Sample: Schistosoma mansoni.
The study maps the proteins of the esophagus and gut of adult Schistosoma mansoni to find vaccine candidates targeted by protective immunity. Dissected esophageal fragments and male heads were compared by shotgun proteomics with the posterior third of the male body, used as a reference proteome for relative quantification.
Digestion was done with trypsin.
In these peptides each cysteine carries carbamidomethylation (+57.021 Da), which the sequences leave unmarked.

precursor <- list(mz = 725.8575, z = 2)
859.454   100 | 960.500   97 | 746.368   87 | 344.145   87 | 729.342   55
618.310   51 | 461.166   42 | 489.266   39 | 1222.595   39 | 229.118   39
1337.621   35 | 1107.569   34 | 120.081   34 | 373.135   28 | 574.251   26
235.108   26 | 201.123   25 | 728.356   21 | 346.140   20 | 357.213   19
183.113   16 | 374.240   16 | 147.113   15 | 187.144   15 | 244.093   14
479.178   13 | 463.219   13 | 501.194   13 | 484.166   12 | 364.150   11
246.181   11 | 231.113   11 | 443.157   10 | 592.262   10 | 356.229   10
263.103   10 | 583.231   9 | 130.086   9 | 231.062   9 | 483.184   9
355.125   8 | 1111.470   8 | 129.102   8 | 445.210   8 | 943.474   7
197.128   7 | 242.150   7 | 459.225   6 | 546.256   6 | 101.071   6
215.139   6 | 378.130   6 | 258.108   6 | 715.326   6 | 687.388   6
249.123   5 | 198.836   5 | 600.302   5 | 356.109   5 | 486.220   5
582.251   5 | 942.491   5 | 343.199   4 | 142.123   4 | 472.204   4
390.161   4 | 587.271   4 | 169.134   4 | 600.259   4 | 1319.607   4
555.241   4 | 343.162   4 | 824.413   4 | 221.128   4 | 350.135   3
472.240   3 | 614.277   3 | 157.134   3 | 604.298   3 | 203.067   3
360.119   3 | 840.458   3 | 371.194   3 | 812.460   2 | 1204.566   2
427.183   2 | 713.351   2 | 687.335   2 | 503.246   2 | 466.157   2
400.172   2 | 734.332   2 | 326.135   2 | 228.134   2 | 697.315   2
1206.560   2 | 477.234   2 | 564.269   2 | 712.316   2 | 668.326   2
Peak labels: {"101.07": "imm(Q)", "120.08": "imm(F)", "129.10": "y1-H2O", "130.09": "y1-NH3", "147.11": "y1", "187.14": "int TI-CO", "197.13": "int TI-H2O", "201.12": "a2", "203.07": "int DD-CO", "215.14": "int TI", "221.13": "int FT-CO", "228.13": "int QV", "229.12": "b2", "231.06": "int DD", "231.11": "int FT-H2O", "235.11": "int DF-CO", "242.15": "int IQ", "244.09": "int DQ", "246.18": "y2", "249.12": "int FT", "258.11": "int QE", "263.10": "int DF", "326.14": "b3-H2O", "343.16": "int DQV", "343.20": "int TIQ", "344.15": "b3", "346.14": "int DFT-H2O", "355.13": "int QED-H2O", "356.23": "y3-H2O", "357.21": "y3-NH3", "364.15": "int DFT", "371.19": "int IQE", "373.14": "int QED", "374.24": "y3", "378.13": "int DDF", "472.20": "int EDQV", "472.24": "y4-NH3", "477.23": "int DFTI", "479.18": "int DDFT", "486.22": "int IQED", "489.27": "y4", "501.19": "int QEDQ", "564.27": "a5", "574.25": "b5-H2O", "592.26": "b5", "600.30": "y5-H2O", "618.31": "y5", "687.34": "b6-H2O", "728.36": "y6-H2O", "729.34": "y6-NH3", "746.37": "y6", "859.45": "y7", "942.49": "y8-H2O", "943.47": "y8-NH3", "960.50": "y8", "1107.57": "y9", "1222.60": "y10", "1319.61": "y11-H2O", "1337.62": "y11"}
Assignment: IDDFTIQEDQVK
Chance of being right: 0.99
Not ruled out: none close
Mods: none
Error: +1.2 ppm
Matched intensity: 83%
Backbone bonds with an ion: 11 of 11
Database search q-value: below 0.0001
Observed mass: 1449.700 Da
Order not shown by the fragments: none